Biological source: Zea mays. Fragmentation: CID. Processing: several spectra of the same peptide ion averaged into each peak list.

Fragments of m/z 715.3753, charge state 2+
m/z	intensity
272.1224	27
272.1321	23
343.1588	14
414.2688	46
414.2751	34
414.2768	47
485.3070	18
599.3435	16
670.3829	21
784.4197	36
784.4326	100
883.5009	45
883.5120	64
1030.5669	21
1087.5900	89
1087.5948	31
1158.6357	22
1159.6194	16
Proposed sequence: AAEAGFVNANAPVAK [0.99]
Formula: C63H100N18O20; Monoisotopic mass: 1428.7361 Da; Backbone bonds with an ion: 9 of 14
Fragment assignments: 414.2688 (y4) | 485.3070 (y5) | 599.3435 (y6) | 670.3829 (y7) | 784.4326 (y8) | 883.5009 (y9) | 1030.5669 (y10) | 1087.5900 (y11) | 1158.6357 (y12) | 272.1224 (b3) | 343.1588 (b4)